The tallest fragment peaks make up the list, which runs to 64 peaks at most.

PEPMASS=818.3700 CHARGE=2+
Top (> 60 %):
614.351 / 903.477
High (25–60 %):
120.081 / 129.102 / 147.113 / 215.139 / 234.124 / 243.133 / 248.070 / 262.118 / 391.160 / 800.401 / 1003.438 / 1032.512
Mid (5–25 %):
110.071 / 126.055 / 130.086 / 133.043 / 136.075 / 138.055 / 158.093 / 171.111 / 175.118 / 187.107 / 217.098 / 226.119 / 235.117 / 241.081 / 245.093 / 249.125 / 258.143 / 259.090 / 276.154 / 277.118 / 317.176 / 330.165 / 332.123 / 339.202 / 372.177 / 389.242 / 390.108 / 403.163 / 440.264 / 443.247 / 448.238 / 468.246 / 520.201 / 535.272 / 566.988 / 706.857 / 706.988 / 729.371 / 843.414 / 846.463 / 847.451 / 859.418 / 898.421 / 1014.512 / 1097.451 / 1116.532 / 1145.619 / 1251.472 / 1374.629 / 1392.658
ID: NFEELC[+57.0215]NDPQIEK
Estimated confidence: secure
Could also be: none close
Elemental formula: C69H106N18O26S
Theoretical neutral mass: 1634.7246 Da
Precursor mass error: +0.5 ppm
Intensity explained: 47%
Source protein: long-chain-fatty-acid--CoA ligase (409515, A0A7M7GPZ1)
Measured neutral mass: 1634.725 Da
Order taken from the database: N1-F2, P9-Q10
Fragment assignments:
m/z 147.113: y1
m/z 276.154: y2
m/z 389.242: y3
m/z 614.351: y5
m/z 729.371: y6
m/z 843.414: y7
m/z 1003.438: y8
m/z 1116.532: y9
m/z 1374.629: y11
m/z 262.118: b2
m/z 391.160: b3
m/z 520.201: b4
m/z 129.102: y1-H2O
m/z 130.086: y1-NH3
m/z 258.143: y2-H2O
m/z 245.093: b2-NH3
m/z 234.124: a2
m/z 339.202: internal-PQI
m/z 372.177: internal-EEL
m/z 390.108: internal-C[+57.0215]ND
m/z 403.163: internal-ELC[+57.0215]
m/z 468.246: internal-PQIE
m/z 120.081: Imm-F
m/z 133.043: Imm-C(cam)

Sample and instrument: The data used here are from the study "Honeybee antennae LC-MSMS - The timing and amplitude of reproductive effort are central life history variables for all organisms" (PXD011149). The sample material stems from Apis mellifera. The protein sample was treated with trypsin for digestion. The measurements were made on Q Exactive.